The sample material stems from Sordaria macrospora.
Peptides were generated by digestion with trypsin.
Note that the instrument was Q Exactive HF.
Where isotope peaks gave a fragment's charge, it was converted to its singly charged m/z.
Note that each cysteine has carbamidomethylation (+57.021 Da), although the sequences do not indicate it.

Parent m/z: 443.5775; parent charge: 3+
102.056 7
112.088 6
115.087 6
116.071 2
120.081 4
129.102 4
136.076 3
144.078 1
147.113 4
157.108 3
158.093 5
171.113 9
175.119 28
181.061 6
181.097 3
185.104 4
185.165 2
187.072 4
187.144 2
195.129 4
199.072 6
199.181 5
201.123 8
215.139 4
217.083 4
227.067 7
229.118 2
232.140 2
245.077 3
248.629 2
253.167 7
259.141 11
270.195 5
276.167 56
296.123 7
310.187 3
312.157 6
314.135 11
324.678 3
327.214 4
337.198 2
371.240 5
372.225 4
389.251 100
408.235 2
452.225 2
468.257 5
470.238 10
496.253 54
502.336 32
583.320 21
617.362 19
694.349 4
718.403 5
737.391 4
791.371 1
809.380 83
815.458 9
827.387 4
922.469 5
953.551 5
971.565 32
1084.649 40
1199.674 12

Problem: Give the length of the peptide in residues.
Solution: 11 residues in total.

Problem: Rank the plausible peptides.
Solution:
1. EDIRPTDILTR (high)

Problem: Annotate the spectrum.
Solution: 175.12 (y1), 276.17 (y2), 389.25 (y3), 195.13 (y3²⁺), 502.34 (y4), 617.36 (y5), 718.40 (y6), 815.46 (y7), 408.24 (y7²⁺), 971.57 (y8), 1084.65 (y9), 1199.67 (y10), 245.08 (b2), 827.39 (b7), 157.11 (y1-H2O), 158.09 (y1-NH3), 259.14 (y2-NH3), 371.24 (y3-H2O), 372.23 (y3-NH3), 953.55 (y8-H2O), 227.07 (b2-H2O), 496.25 (b4-H2O), 248.63 (b4-H2O²⁺), 694.35 (b6-H2O), 809.38 (b7-H2O), 922.47 (b8-H2O), 102.06 (a1), 217.08 (a2), 187.14 (LT-CO internal), 201.12 (DI-CO internal), 215.14 (LT internal), 229.12 (DI internal), 270.20 (IR internal), 296.12 (PTD-H2O internal), 314.14 (PTD internal), 470.24 (RPTD internal), 112.09 (immonium R-NH3)

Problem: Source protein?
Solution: dihydroxy-acid dehydratase (SMACR_02748, A0A8S9A2C2), residues 282 to 292 (not unique: other genes encoding it, 1).

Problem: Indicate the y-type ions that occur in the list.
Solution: y1, y2, y3, y4, y5, y6, y7, y8, y9 and y10.

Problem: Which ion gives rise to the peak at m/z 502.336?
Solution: It is y4 at m/z 502.336: the last 4 residues (ILTR), charge 1+.

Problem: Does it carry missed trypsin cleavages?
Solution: Missed sites: 0.